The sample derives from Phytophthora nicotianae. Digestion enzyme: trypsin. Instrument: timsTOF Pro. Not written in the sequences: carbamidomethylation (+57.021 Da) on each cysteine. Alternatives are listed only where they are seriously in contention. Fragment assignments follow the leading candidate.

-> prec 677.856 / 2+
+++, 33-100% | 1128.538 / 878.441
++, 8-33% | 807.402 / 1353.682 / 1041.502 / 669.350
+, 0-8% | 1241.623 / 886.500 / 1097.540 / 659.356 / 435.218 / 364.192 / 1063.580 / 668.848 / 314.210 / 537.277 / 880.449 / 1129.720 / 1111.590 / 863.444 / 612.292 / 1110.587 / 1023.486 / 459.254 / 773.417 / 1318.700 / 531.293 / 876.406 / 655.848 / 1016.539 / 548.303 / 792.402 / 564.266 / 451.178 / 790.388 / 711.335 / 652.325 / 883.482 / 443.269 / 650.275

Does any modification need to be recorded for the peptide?
None.

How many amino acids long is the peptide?
A total of 11 residues.

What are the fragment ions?
- 531.293: y(4)
- 807.402: y(6)
- 878.441: y(7)
- 1041.502: y(8)
- 1128.538: y(9)
- 1241.623: y(10)
- 314.210: b(3)
- 548.303: b(5)
- 790.388: y(6)-NH3
- 1023.486: y(8)-H2O
- 459.254: b(4)-H2O
- 668.848: p-H2O 2+
- 669.350: p-NH3 2+

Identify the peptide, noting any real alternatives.
#1 ILSYAEFVEQR (99%)

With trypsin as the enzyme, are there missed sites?
No missed cleavages.

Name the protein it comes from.
Myosin protein (AM587_10012841, W2LUB4), residues 131 to 141.